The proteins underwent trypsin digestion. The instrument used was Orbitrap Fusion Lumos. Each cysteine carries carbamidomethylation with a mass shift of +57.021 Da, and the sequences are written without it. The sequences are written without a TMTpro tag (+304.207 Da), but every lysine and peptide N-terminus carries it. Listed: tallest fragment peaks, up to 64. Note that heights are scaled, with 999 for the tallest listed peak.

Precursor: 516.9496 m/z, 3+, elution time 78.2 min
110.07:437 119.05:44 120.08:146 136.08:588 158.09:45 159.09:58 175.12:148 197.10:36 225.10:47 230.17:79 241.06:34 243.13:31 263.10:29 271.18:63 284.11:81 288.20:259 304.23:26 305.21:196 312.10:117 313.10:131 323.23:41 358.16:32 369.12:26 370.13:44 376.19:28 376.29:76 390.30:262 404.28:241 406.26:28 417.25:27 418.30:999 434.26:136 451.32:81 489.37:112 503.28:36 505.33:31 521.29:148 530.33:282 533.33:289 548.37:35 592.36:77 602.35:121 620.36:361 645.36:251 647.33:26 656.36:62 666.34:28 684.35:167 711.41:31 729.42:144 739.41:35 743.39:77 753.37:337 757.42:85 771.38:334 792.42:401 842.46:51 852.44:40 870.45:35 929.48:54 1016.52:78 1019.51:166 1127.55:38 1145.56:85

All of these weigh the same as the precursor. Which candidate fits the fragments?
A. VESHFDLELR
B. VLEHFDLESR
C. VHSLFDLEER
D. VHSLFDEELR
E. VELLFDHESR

A

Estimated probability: 99%
Annotation: y1 = 175.12; y2 = 288.20; y3 = 417.25; y4 = 530.33; y5 = 645.36; y6 = 792.42; y7 = 929.48; y8 = 1016.52; y9 = 1145.56; b1 = 404.28; b2 = 533.33; b3 = 620.36; b4 = 757.42; b6 = 1019.51; y1-NH3 = 158.09; y2-NH3 = 271.18; y9-H2O = 1127.55; b3-H2O = 602.35; b4-H2O = 739.41; a1 = 376.29; a2 = 505.33; a3 = 592.36; a4 = 729.42; internal SH-CO = 197.10; internal SH = 225.10; internal LE = 243.13; internal FD = 263.10; internal DLE = 358.16; internal FDL = 376.19; imm(H) = 110.07; imm(F) = 120.08; intact tag = 305.21